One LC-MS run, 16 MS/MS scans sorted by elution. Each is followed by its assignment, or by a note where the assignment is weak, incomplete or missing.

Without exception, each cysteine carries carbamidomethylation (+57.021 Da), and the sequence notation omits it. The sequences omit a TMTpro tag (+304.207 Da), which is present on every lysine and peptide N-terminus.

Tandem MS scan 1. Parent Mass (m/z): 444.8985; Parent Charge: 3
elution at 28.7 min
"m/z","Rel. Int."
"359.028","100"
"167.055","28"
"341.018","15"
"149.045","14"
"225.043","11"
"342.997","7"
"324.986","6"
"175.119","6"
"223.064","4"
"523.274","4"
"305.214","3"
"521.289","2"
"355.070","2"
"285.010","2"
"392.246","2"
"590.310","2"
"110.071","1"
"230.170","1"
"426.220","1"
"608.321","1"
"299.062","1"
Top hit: SESTTPNHR
Match confidence: highly likely, 90%
Mods: only the fixed ones; Share of listed intensity explained: 11%; Bond coverage: 6 of 8; Protein: Muscular LMNA-interacting protein (MLIP, Q5VWP3); Organism: Homo sapiens; Observed mass: 1331.674 Da
Assigned peaks: 110.071 [imm(H)], 175.119 [y1], 305.214 [whole tag], 392.246 [b1], 426.220 [y3], 521.289 [b2], 523.274 [y4], 590.310 [b3-H2O], 608.321 [b3]

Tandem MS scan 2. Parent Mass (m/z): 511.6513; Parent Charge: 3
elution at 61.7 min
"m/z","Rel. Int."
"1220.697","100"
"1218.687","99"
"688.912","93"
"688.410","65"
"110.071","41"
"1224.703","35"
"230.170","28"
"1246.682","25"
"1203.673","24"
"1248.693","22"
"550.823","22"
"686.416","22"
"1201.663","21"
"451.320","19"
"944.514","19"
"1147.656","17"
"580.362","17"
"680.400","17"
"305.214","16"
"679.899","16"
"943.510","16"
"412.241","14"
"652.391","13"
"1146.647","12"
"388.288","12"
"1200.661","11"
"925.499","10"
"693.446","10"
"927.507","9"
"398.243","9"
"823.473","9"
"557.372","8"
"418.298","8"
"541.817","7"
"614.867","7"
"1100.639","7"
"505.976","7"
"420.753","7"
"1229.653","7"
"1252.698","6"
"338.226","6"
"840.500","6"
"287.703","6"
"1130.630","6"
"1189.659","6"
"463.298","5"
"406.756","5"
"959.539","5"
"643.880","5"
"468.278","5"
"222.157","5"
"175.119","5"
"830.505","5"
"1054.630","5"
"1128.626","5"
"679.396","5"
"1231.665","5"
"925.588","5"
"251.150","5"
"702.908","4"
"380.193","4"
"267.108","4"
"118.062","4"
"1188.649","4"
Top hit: IREHLEK
Match confidence: about even, 50%
Also possible: LREHIEK [about even, 50%]
Observed mass: 1531.932 Da
Assigned peaks for the leading candidate: 110.071 [imm(H)], 287.703 [b2^2], 305.214 [whole tag], 412.241 [b4-NH3^2], 418.298 [b1], 420.753 [b4^2], 451.320 [y1], 505.976 [precursor-NH3^3], 541.817 [b6^2], 557.372 [b2-NH3], 580.362 [y2], 686.416 [b3-NH3], 693.446 [y3], 823.473 [b4-NH3], 830.505 [y4], 840.500 [b4], 959.539 [y5]

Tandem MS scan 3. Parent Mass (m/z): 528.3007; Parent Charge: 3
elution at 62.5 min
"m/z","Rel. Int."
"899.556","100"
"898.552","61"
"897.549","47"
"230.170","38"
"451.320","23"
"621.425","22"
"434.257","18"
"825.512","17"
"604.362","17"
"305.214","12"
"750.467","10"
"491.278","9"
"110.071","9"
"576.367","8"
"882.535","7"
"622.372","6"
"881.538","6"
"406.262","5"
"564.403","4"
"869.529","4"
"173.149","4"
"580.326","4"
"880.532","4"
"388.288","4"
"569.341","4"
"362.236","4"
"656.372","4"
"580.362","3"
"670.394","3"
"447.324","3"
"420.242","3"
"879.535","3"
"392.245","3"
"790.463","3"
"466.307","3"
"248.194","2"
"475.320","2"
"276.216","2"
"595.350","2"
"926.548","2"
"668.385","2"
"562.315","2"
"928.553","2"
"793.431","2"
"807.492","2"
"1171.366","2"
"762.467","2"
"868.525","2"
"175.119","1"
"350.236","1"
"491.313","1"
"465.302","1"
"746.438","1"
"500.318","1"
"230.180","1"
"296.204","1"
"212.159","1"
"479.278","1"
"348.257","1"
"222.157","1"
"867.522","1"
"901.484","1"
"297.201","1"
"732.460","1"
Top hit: SSTPLHSPSPIR
Match confidence: highly likely, 90%
Mods: only the fixed ones; Share of listed intensity explained: 9%; Bond coverage: 7 of 11; Protein: BAG family molecular chaperone regulator 3 (BAG3, O95817); Organism: Homo sapiens; Observed mass: 1581.880 Da
Assigned peaks: 110.071 [imm(H)], 175.119 [y1], 305.214 [whole tag], 392.245 [b1], 479.278 [b2], 562.315 [b3-H2O], 569.341 [y5], 580.326 [b3], 656.372 [y6], 762.467 [a5], 790.463 [b5], 793.431 [y7]

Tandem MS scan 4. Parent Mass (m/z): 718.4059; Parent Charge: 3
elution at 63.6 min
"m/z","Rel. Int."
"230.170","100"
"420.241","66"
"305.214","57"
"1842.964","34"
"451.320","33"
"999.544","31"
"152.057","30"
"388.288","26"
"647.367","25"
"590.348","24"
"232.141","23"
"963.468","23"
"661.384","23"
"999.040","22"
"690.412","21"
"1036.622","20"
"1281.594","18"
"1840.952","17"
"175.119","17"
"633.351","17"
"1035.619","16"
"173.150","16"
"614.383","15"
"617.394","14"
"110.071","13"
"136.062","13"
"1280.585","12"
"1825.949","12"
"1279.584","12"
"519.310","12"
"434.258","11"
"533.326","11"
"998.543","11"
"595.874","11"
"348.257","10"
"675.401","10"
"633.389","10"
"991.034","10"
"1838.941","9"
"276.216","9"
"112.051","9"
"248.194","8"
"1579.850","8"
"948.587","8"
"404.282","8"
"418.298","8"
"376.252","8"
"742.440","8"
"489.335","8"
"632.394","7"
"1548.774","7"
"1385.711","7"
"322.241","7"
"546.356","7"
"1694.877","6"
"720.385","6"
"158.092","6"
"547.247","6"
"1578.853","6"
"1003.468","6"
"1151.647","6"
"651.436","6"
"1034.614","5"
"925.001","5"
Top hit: DVNSQDSGKYK
Match confidence: almost certain, 99%
Mods: only the fixed ones; Share of listed intensity explained: 23%; Bond coverage: 7 of 10; Protein: Isoform 6 of Titin (TTN, Q8WZ42-6); Organism: Homo sapiens; Observed mass: 2152.196 Da
Assigned peaks: 305.214 [whole tag], 420.241 [b1], 451.320 [y1], 519.310 [b2], 595.874 [y5^2], 614.383 [y2], 633.351 [b3], 720.385 [b4], 963.468 [b6]

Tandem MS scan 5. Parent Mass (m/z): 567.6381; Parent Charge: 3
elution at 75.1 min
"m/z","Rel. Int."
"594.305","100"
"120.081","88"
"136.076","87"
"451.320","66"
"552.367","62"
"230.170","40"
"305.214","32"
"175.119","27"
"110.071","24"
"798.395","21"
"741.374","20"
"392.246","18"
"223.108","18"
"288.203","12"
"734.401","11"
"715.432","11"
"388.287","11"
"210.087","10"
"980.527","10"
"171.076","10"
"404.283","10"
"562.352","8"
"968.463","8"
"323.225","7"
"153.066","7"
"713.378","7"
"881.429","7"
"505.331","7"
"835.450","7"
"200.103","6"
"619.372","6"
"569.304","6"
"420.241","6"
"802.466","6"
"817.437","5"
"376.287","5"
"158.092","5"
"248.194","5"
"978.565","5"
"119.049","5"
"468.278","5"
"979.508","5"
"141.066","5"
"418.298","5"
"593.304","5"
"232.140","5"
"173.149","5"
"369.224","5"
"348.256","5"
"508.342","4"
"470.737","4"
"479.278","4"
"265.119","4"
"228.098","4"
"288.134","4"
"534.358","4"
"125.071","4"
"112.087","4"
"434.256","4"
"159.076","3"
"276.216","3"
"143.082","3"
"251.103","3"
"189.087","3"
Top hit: SSDFGTSYTK
Match confidence: almost certain, 99%
Mods: only the fixed ones; Share of listed intensity explained: 65%; Bond coverage: 9 of 9; Protein: VPS10 domain-containing receptor SorCS2 (SORCS2, Q96PQ0); Organism: Homo sapiens; Observed mass: 1699.892 Da
Assigned peaks: 120.081 [imm(F)], 136.076 [imm(Y)], 141.066 [internal GT-H2O], 159.076 [internal GT], 171.076 [internal TS-H2O], 189.087 [internal TS], 223.108 [internal SY-CO], 251.103 [internal SY], 265.119 [internal YT], 305.214 [whole tag], 392.246 [b1], 451.320 [y1], 479.278 [b2], 534.358 [y2-H2O], 552.367 [y2], 594.305 [b3], 713.378 [a4], 715.432 [y3], 741.374 [b4], 798.395 [b5], 802.466 [y4], 881.429 [b6-H2O], 968.463 [b7-H2O]

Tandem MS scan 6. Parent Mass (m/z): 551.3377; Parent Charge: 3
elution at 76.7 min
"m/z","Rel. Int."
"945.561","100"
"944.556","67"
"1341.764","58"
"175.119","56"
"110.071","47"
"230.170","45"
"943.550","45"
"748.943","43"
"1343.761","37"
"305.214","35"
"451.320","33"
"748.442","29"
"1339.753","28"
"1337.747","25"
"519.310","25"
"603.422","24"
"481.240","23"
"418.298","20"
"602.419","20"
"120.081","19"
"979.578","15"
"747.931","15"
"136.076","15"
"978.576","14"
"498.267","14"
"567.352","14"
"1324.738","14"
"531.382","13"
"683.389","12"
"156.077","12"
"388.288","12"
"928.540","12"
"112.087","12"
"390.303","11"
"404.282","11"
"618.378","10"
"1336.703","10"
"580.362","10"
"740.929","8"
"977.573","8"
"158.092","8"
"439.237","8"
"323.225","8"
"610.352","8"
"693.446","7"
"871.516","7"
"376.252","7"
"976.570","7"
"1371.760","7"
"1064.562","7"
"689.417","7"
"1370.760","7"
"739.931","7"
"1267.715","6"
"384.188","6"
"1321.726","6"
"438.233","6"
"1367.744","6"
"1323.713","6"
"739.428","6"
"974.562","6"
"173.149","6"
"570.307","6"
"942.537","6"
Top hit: VDVANRLEK
Match confidence: highly likely, 90%
Mods: only the fixed ones; Share of listed intensity explained: 14%; Bond coverage: 7 of 8; Protein: Periplakin (PPL, O60437); Organism: Homo sapiens; Observed mass: 1650.991 Da
Assigned peaks: 112.087 [imm(R-NH3)], 305.214 [whole tag], 404.282 [b1], 451.320 [y1], 519.310 [b2], 567.352 [y7^2], 580.362 [y2], 618.378 [b3], 689.417 [b4], 693.446 [y3], 942.537 [b6-NH3]

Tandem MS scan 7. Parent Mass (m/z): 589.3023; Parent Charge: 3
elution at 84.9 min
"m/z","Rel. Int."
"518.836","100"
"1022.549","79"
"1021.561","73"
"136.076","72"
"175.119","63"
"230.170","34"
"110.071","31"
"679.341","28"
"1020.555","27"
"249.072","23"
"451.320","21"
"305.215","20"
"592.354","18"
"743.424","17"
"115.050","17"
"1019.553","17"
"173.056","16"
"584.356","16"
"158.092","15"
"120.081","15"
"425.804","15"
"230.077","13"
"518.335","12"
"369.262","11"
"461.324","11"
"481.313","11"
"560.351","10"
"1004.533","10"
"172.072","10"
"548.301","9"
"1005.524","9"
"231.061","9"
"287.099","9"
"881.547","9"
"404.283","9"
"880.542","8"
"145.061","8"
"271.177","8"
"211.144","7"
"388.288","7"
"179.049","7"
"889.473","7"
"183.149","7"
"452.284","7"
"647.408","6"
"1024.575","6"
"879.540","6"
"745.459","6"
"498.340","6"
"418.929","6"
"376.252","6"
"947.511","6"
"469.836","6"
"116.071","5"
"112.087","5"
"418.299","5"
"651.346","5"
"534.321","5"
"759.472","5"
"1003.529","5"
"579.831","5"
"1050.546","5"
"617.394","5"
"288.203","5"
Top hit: KLADM[Oxidation]YGGGDD
Match confidence: almost certain, 99%
Mods: oxidation on M5; Share of listed intensity explained: 30%; Bond coverage: 6 of 10; Protein: Cadherin-2 (CDH2, P19022); Organism: Homo sapiens; Observed mass: 1764.885 Da
Assigned peaks: 136.076 [imm(Y)], 172.072 [internal GGG], 230.077 [internal GGD], 231.061 [y2-H2O], 249.072 [y2], 287.099 [internal GGGD], 305.215 [whole tag], 369.262 [b1^2], 425.804 [b2^2], 461.324 [b3^2], 518.836 [b4^2], 592.354 [b5^2]

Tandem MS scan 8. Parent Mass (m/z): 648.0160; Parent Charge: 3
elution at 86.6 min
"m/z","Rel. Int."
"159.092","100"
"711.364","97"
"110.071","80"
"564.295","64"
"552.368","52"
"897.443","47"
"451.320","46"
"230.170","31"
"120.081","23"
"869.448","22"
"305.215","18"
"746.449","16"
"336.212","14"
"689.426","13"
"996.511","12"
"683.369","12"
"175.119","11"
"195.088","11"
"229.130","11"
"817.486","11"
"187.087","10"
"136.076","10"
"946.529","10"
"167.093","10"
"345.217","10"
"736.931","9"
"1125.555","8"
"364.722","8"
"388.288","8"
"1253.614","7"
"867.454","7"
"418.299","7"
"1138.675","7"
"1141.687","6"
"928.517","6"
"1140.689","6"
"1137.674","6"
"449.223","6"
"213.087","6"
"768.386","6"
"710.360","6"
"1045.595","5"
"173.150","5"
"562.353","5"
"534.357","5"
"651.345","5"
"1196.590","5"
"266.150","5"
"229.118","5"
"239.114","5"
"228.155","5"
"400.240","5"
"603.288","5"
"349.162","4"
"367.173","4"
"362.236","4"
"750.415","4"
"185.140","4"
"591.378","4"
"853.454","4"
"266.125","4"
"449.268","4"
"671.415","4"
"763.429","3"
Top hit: GSDFWVEAGHTK
Match confidence: almost certain, 99%
Mods: only the fixed ones; Share of listed intensity explained: 78%; Bond coverage: 11 of 11; Protein: Titin (TTN, Q8WZ42); Organism: Homo sapiens; Observed mass: 1941.026 Da
Assigned peaks: 110.071 [imm(H)], 120.081 [imm(F)], 159.092 [imm(W)], 167.093 [internal GH-CO], 195.088 [internal GH], 229.118 [internal VE], 239.114 [internal HT], 266.125 [internal AGH], 305.215 [whole tag], 336.212 [y3-H2O^2], 345.217 [y3^2], 362.236 [b1], 364.722 [y4-H2O^2], 367.173 [internal AGHT], 400.240 [y5-H2O^2], 449.268 [b2], 451.320 [y1], 534.357 [y2-H2O], 552.368 [y2], 564.295 [b3], 671.415 [y3-H2O], 683.369 [a4], 689.426 [y3], 711.364 [b4], 746.449 [y4], 817.486 [y5], 869.448 [a5], 897.443 [b5], 928.517 [y6-H2O], 946.529 [y6], 996.511 [b6], 1045.595 [y7], 1125.555 [b7], 1196.590 [b8], 1253.614 [b9]

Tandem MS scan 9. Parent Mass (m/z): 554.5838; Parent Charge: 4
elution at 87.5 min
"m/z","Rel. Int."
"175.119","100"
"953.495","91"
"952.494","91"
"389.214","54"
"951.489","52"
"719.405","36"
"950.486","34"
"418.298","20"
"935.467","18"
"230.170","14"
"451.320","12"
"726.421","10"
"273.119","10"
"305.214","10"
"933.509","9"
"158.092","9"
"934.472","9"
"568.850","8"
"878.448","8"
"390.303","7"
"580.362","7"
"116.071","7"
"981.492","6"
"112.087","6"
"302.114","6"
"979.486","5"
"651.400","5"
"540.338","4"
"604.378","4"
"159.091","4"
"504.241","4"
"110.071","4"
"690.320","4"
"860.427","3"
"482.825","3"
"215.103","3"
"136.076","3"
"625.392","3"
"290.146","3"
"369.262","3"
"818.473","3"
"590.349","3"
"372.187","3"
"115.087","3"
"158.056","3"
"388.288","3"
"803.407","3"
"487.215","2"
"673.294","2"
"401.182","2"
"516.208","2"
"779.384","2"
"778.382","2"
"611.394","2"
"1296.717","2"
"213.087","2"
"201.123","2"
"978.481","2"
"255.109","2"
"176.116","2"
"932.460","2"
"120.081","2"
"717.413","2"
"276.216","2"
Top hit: KVQDGLSDIAEK
Match confidence: highly likely, 90%
Mods: only the fixed ones; Share of listed intensity explained: 9%; Bond coverage: 9 of 11; Protein: Transcriptional regulator ATRX (ATRX, P46100); Organism: Homo sapiens; Observed mass: 2214.306 Da
Assigned peaks: 305.214 [whole tag], 369.262 [b1^2], 451.320 [y1], 482.825 [b3^2], 540.338 [b4^2], 568.850 [b5^2], 580.362 [y2], 625.392 [b6^2], 651.400 [y3], 717.413 [b8-H2O^2], 726.421 [b8^2]

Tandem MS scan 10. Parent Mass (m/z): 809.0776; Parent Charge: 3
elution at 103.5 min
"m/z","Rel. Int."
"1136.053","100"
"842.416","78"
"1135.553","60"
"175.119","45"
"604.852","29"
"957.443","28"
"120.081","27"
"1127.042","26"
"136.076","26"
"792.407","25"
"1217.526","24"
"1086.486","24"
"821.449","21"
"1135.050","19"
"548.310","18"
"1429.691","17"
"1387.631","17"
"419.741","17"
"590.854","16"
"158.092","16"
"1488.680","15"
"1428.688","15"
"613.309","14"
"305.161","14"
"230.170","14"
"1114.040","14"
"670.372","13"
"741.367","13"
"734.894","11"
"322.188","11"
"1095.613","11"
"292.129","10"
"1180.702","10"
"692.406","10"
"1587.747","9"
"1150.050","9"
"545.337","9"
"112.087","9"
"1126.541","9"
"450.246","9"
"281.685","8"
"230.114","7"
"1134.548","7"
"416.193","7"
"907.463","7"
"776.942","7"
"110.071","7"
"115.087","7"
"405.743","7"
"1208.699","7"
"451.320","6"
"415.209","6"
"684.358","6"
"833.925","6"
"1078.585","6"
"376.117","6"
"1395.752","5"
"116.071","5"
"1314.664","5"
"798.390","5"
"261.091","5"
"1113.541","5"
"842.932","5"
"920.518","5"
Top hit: TRFEVTGLMEDTQYQFR
Match confidence: almost certain, 99%
Mods: only the fixed ones; Share of listed intensity explained: 61%; Bond coverage: 14 of 16; Protein: Titin (TTN, Q8WZ42); Organism: Homo sapiens; Observed mass: 2424.211 Da
Assigned peaks: 112.087 [imm(R-NH3)], 120.081 [imm(F)], 136.076 [imm(Y)], 158.092 [y1-NH3], 175.119 [y1], 230.114 [internal TQ], 261.091 [internal ME], 281.685 [b2^2], 292.129 [internal QY], 305.161 [y2-NH3], 322.188 [y2], 376.117 [internal MED], 419.741 [b4^2], 450.246 [y3], 545.337 [b2-NH3], 548.310 [b7^2], 604.852 [b8^2], 613.309 [y4], 670.372 [b9^2], 692.406 [b3-NH3], 734.894 [b10^2], 741.367 [y5], 792.407 [b11^2], 821.449 [b4-NH3], 833.925 [b12-H2O^2], 842.416 [y6], 842.932 [b12^2], 920.518 [b5-NH3], 957.443 [y7], 1078.585 [b7-NH3], 1086.486 [y8], 1095.613 [b7], 1180.702 [a8], 1208.699 [b8], 1217.526 [y9], 1387.631 [y11], 1488.680 [y12], 1587.747 [y13]

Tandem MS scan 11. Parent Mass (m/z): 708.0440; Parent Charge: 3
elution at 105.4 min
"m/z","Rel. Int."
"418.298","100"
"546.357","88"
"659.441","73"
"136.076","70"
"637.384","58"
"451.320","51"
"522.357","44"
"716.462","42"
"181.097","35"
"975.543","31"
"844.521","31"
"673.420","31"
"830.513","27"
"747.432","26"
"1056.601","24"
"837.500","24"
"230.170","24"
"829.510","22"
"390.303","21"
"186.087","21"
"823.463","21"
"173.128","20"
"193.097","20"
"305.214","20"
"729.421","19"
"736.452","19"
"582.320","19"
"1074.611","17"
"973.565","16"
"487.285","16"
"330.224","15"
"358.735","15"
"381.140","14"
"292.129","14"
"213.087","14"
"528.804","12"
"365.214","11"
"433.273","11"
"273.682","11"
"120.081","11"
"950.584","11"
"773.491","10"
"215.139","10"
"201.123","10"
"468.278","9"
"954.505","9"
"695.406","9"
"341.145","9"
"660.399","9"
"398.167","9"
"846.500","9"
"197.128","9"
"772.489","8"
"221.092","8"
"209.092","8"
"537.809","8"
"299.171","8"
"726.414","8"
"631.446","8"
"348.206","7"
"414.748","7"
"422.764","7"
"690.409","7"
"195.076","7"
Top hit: YNLQMLEAEGSMK
Match confidence: highly likely, 90%
Mods: only the fixed ones; Share of listed intensity explained: 16%; Bond coverage: 7 of 12; Protein: FAD synthase (FLAD1, Q8NFF5); Organism: Homo sapiens; Observed mass: 2121.110 Da
Assigned peaks: 136.076 [imm(Y)], 305.214 [whole tag], 451.320 [y1], 468.278 [b1], 582.320 [b2], 695.406 [b3], 726.414 [y4], 823.463 [b4], 954.505 [b5]
Likely co-fragmented peptide: IQIGQETVITVDAK, 3+, precursor 708.42. Ions: 522.357 [y2], 546.357 [b2], 637.384 [y3], 659.441 [b3], 716.462 [b4], 736.452 [y4], 837.500 [y5], 844.521 [b5], 950.584 [y6], 973.565 [b6], 1074.611 [b7]

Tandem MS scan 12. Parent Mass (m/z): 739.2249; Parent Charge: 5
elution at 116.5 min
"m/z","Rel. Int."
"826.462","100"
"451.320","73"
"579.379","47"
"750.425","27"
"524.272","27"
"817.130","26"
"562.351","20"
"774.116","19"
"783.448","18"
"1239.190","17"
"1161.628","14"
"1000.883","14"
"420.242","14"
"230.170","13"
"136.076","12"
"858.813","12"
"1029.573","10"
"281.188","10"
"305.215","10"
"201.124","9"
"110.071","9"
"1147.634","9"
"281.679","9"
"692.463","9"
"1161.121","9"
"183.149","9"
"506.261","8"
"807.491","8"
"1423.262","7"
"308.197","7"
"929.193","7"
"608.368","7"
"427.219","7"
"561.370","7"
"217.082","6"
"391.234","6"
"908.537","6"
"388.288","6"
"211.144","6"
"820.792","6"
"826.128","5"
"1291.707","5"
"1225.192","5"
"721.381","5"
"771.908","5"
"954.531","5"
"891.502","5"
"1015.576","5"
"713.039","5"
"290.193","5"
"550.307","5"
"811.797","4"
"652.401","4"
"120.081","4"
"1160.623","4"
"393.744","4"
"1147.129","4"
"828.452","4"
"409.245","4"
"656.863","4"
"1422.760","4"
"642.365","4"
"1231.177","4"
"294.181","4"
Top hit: DLPRPSEVNETILRPLNVEPPLTDLQK
Match confidence: almost certain, 99%
Mods: only the fixed ones; Share of listed intensity explained: 67%; Bond coverage: 17 of 26; Protein: Cell division cycle 5-like protein (CDC5L, Q99459); Organism: Homo sapiens; Observed mass: 3691.088 Da
Assigned peaks: 183.149 [internal LP-CO], 211.144 [internal LP], 217.082 [internal SE], 281.679 [y2-NH3^2], 290.193 [y2^2], 305.215 [whole tag], 308.197 [internal PPL], 393.744 [b4^2], 409.245 [internal PPLT], 420.242 [b1], 427.219 [internal PLTD], 451.320 [y1], 524.272 [internal PPLTD], 550.307 [b7^2], 561.370 [y2-H2O], 562.351 [y2-NH3], 579.379 [y2], 608.368 [y8^2], 642.365 [b14^3], 656.863 [b9^2], 692.463 [y3], 721.381 [b10^2], 750.425 [b17^3], 771.908 [b11^2], 783.448 [b18^3], 807.491 [y4], 826.462 [b19^3], 828.452 [b12^2], 858.813 [b20^3], 908.537 [y5], 954.531 [b14-NH3^2], 1000.883 [b24^3], 1239.190 [b19^2]

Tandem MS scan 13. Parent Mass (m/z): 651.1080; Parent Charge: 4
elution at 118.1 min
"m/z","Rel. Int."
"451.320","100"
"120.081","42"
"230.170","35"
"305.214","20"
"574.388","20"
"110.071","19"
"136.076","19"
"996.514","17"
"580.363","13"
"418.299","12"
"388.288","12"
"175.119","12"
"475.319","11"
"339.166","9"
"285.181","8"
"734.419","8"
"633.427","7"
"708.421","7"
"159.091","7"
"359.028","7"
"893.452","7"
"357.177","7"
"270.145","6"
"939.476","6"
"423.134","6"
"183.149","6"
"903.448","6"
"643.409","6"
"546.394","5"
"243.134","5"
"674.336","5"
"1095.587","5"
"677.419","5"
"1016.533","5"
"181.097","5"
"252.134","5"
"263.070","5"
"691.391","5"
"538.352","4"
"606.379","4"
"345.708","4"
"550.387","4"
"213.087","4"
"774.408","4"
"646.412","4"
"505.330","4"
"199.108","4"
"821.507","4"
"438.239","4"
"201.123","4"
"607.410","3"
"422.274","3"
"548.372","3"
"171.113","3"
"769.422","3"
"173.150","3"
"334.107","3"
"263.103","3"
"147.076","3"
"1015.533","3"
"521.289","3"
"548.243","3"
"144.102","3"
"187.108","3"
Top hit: LGVCFDVPTASVTEIQEK
Match confidence: almost certain, 99%
Mods: only the fixed ones; Share of listed intensity explained: 56%; Bond coverage: 10 of 17; Protein: Nucleolar RNA helicase 2 (DDX21, Q9NR30); Organism: Homo sapiens; Observed mass: 2600.403 Da
Assigned peaks: 120.081 [imm(F)], 171.113 [internal PT-CO], 181.097 [internal PT-H2O], 187.108 [internal SV], 199.108 [internal PT], 201.123 [internal VT], 243.134 [internal EI], 252.134 [internal PTA-H2O], 263.103 [internal FD], 270.145 [internal PTA], 305.214 [whole tag], 345.708 [y3-H2O^2], 357.177 [internal PTAS], 418.299 [b1], 423.134 [internal CFD], 451.320 [y1], 475.319 [b2], 546.394 [a3], 574.388 [b3], 580.363 [y2], 691.391 [y3-NH3], 708.421 [y3], 734.419 [b4], 821.507 [y4], 996.514 [b6], 1095.587 [b7]

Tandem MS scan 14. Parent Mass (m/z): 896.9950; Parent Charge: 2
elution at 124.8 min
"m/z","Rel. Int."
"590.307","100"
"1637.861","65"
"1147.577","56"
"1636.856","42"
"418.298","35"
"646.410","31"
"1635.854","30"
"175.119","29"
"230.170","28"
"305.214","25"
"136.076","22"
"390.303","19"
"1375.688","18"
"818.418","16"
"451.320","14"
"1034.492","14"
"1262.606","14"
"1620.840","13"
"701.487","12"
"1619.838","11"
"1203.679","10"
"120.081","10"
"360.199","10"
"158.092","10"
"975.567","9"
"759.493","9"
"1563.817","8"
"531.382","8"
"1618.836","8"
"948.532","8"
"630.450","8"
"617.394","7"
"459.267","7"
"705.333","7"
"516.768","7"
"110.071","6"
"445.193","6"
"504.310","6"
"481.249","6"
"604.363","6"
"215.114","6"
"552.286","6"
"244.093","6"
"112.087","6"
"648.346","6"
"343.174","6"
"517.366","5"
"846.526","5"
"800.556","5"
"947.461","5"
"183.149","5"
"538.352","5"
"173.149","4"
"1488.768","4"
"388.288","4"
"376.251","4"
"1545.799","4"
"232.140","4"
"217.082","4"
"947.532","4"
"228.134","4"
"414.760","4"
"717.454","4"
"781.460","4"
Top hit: LLDISELDMVGAGR
Match confidence: almost certain, 99%
Mods: only the fixed ones; Share of listed intensity explained: 55%; Bond coverage: 12 of 13; Protein: Negative elongation factor A (NELFA, Q9H3P2); Organism: Homo sapiens; Observed mass: 1791.975 Da
Assigned peaks: 112.087 [imm(R-NH3)], 158.092 [y1-NH3], 175.119 [y1], 215.114 [y2-NH3], 217.082 [internal SE], 228.134 [internal VGA], 232.140 [y2], 305.214 [whole tag], 343.174 [y4-NH3], 360.199 [y4], 390.303 [a1], 418.298 [b1], 445.193 [internal DISE], 459.267 [y5], 531.382 [b2], 590.307 [y6], 646.410 [b3], 705.333 [y7], 759.493 [b4], 818.418 [y8], 846.526 [b5], 947.461 [y9], 975.567 [b6], 1034.492 [y10], 1147.577 [y11], 1203.679 [b8], 1262.606 [y12], 1375.688 [y13]

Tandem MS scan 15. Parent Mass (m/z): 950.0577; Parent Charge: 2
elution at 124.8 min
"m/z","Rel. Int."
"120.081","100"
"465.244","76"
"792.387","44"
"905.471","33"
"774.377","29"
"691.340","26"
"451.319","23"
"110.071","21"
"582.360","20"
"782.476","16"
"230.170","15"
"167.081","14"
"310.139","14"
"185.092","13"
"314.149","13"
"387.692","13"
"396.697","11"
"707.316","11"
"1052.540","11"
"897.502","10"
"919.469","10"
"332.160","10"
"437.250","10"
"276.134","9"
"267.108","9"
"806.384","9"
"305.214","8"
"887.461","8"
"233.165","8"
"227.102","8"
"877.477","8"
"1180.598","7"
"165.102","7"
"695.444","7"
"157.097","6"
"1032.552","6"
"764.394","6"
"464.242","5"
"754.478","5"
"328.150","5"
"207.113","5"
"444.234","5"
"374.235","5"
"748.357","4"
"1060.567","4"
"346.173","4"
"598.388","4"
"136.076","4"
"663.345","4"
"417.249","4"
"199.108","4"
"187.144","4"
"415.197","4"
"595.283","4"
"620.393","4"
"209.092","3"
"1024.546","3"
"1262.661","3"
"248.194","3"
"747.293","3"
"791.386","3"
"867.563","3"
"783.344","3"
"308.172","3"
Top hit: DGDDVIIIGVFK
Match confidence: almost certain, 99%
Mods: only the fixed ones; Share of listed intensity explained: 24%; Bond coverage: 7 of 11; Protein: Protein disulfide-isomerase A4 (PDIA4, P13667); Organism: Homo sapiens; Observed mass: 1898.101 Da
Assigned peaks: 120.081 [imm(F)], 305.214 [whole tag], 417.249 [internal IGVF], 451.319 [y1], 598.388 [y2], 707.316 [b4], 754.478 [y4], 806.384 [b5], 867.563 [y5], 919.469 [b6], 1032.552 [b7]

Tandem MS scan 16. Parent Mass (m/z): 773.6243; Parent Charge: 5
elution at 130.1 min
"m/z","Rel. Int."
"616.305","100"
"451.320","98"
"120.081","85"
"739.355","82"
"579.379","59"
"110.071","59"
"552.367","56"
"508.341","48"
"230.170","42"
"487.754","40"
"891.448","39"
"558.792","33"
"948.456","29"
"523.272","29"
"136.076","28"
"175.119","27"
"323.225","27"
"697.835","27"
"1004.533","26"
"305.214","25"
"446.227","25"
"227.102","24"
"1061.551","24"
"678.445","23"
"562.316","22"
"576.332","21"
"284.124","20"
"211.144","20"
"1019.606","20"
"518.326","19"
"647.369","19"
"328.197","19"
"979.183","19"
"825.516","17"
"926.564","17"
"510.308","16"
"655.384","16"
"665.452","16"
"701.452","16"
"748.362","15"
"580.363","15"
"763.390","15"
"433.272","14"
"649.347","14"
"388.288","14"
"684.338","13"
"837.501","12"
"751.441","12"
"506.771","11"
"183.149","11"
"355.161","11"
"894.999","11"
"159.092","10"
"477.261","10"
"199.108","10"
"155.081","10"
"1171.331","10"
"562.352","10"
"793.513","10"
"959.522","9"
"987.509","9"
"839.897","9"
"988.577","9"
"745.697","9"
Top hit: QESNQIGPEGGILSSTTVPLVQASFPEGALTK
Match confidence: highly likely, 90%
Mods: only the fixed ones; Share of listed intensity explained: 32%; Bond coverage: 12 of 31; Protein: Ankyrin-3 (ANK3, Q12955); Organism: Homo sapiens; Observed mass: 3863.085 Da
Assigned peaks: 120.081 [imm(F)], 284.124 [internal GPE], 305.214 [whole tag], 355.161 [internal PEGA], 433.272 [b1], 451.320 [y1], 510.308 [y7^2], 552.367 [y2], 562.316 [b2], 649.347 [b3], 665.452 [y3], 763.390 [b4], 793.513 [y5], 891.448 [b5], 987.509 [b6-NH3], 1004.533 [b6], 1019.606 [y7], 1061.551 [b7]
Likely co-fragmented peptide: NVHFGDAADYTFVAGK, 3+, precursor 774.08. Ions: 508.341 [y2], 518.326 [b2], 579.379 [y3], 655.384 [b3], 678.445 [y4], 825.516 [y5], 926.564 [y6]

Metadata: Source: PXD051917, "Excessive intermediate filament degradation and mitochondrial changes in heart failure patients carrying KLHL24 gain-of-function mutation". Species sampled: Homo sapiens. Digestion was done with trypsin. Peptides were fragmented with HCD and the spectra were recorded on Orbitrap Exploris 480.